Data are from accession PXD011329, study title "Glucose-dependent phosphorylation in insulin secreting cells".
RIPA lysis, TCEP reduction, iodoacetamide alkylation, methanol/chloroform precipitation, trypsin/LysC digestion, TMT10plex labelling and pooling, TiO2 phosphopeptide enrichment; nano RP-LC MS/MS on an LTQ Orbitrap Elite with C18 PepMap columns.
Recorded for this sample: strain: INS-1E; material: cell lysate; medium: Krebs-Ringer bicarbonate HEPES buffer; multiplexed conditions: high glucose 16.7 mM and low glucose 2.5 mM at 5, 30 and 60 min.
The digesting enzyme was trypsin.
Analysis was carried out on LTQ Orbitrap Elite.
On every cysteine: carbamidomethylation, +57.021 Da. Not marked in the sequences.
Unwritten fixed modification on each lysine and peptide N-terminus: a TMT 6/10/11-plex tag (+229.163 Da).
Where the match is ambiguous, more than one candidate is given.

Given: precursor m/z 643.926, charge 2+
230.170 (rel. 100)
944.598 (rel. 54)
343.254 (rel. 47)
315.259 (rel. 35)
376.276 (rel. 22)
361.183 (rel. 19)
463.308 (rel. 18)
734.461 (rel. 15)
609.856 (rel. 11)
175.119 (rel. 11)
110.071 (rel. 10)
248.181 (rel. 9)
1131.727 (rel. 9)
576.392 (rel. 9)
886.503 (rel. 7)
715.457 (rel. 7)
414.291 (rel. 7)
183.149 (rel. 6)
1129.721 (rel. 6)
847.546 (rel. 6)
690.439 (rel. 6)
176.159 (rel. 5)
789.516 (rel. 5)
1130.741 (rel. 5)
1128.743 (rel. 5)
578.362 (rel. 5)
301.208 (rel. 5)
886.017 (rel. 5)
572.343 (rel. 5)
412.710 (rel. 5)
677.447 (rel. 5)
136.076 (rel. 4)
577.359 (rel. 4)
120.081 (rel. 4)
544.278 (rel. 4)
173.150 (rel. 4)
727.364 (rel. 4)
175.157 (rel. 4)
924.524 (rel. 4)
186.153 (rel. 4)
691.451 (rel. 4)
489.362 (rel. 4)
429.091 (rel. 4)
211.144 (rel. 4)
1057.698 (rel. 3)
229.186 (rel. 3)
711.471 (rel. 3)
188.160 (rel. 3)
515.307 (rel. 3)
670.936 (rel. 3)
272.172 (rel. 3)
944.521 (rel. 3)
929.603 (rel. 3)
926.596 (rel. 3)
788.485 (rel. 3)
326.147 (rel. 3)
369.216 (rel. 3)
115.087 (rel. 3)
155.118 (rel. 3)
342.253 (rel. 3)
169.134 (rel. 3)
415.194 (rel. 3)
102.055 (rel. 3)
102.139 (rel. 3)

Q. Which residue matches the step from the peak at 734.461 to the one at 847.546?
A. Peak-to-peak difference 113.085; matches leucine or isoleucine (L/I), residue mass 113.084.

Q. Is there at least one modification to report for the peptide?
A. No modification to report.

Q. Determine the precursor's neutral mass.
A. M = (m/z − 1.00728) × 2 = 1285.837 Da.

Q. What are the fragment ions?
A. 230.170: whole tag, 315.259: a1, 343.254: b1, 369.216: PLGT internal, 376.276: y1, 463.308: y2, 576.392: y3, 734.461: y5, 847.546: y6, 926.596: y7-H2O, 944.598: y7

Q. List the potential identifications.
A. LPLGTLSK
Reliability: firm, 99%

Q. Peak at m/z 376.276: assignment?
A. The identity of the m/z 376.276 peak is y1: the last residue (K), charge 1+.